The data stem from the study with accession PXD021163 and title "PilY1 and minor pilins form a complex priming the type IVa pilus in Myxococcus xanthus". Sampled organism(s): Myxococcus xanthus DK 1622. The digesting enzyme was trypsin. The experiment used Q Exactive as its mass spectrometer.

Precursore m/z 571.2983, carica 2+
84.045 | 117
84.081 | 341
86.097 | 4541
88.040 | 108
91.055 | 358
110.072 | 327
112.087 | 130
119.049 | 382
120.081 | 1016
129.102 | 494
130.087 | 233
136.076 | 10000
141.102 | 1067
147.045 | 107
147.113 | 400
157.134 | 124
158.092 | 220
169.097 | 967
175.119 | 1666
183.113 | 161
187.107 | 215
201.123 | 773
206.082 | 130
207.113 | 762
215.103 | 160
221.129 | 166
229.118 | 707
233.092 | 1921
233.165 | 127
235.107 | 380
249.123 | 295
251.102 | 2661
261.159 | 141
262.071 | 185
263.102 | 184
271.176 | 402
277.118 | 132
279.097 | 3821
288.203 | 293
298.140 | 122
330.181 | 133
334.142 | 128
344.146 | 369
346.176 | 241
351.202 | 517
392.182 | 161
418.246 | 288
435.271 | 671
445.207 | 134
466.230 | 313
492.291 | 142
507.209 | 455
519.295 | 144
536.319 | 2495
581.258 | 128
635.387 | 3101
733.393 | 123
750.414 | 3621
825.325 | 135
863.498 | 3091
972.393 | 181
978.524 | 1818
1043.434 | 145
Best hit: YDLDVTFLR (very high, 99%)
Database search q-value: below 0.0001
Taxon: Myxococcus xanthus
Peaks accounted for: y1 (175.119), y2 (288.203), y3 (435.271), y4 (536.319), y5 (635.387), y6 (750.414), y7 (863.498), y8 (978.524), b2 (279.097), b3 (392.182), b4 (507.209), y1-17 (158.092), y2-17 (271.176), y3-17 (418.246), y4-17 (519.295), y6-17 (733.393), a2 (251.102), internal VT-18 (183.113), internal DV-28 (187.107), internal VT (201.123), internal DV (215.103), internal TF-28 (221.129), internal DL (229.118), internal FL-28 (233.165), internal TF (249.123), internal FL (261.159), internal DLD (344.146), imm(L/I) (86.097), imm(D) (88.040), imm(R-17) (112.087), imm(F) (120.081), imm(Y) (136.076)